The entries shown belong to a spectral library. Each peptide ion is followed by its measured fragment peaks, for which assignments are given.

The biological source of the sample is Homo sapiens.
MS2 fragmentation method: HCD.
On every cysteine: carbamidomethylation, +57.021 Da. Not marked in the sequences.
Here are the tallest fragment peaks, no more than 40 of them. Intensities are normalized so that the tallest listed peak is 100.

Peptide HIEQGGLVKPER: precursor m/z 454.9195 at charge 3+
110.071 39 Imm-H
120.080 5
129.102 57
143.118 11
147.113 7
175.119 27 y1
178.134 7
183.149 6
211.144 5
215.138 8
223.155 44 a2
244.165 7
251.150 22 b2
254.629 6 b4²⁺
283.140 10 b5²⁺
341.218 15
354.141 6
362.181 10 b3-H2O
384.187 12 y3-NH3
401.213 100 y3
424.229 11
428.255 8 y8²⁺
483.771 8 y9-NH3²⁺
508.250 6 b4
529.308 58 y4
547.800 7 y10-H2O²⁺
551.789 5
556.806 6 y10²⁺
580.301 13
596.387 10
613.348 8 y11²⁺
622.293 40 b6
628.377 35 y5
695.458 6
707.383 13 a7
735.377 24 b7
741.461 6 y6
798.482 7 y7
834.447 7 b8
855.502 22 y8
Match probability: 0.99

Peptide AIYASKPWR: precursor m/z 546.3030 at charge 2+
120.081 5
129.102 23
136.076 63 Imm-Y
157.134 70 a2
175.119 19 y1
185.129 26 b2
198.124 4 int SK-H2O
207.113 21 int YA-CO
216.134 11 int SK
235.107 11 int YA
240.097 2
246.124 5
249.159 7 int IY-CO
256.144 2 int PW-CO
274.119 2
277.155 2 int IY
284.139 6 int PW
300.155 2
303.170 10
322.138 6 int YAS
337.193 6 y5²⁺
348.192 20 b3
372.712 12 y6²⁺
398.219 2
419.227 4 b4
441.225 12 y3-NH3
445.238 2 y7-H2O²⁺
454.243 45 y7²⁺
458.251 68 y3
510.784 6 y8²⁺
577.328 5
586.346 18 y4
655.364 4 y5-H2O
656.356 4 y5-NH3
673.378 78 y5
727.390 4 y6-NH3
744.416 70 y6
820.419 9
890.452 6 y7-NH3
907.479 100 y7
Match probability: 0.99

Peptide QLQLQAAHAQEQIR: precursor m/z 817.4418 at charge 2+
110.071 7 Imm-H
175.119 28 y1
196.145 24
197.129 31
214.155 23 a2
224.140 28 b2-H2O
225.123 19 b2-NH3
242.149 34 b2
244.093 6
319.159 6
352.198 33 b3-H2O
353.181 100 b3-NH3
370.209 48 b3
416.263 25 y3
466.269 14 b4-NH3
513.274 6
545.300 17 y4
664.381 6 b6-H2O
665.365 22 b6-NH3
673.367 29 y5
677.361 7
718.388 6
742.384 22
744.398 71 y6
789.464 8
808.437 15 precursor-H2O²⁺
808.935 16 precursor-NH3²⁺
809.427 18
864.431 7 y7-NH3
881.459 85 y7
952.496 58 y8
1023.529 76 y9
1133.578 7 y10-H2O
1134.568 19 y10-NH3
1135.587 13
1151.595 44 y10
1153.613 8
1264.679 17 y11
1265.676 20 y11 iso1
1392.734 6 y12
Match probability: 0.99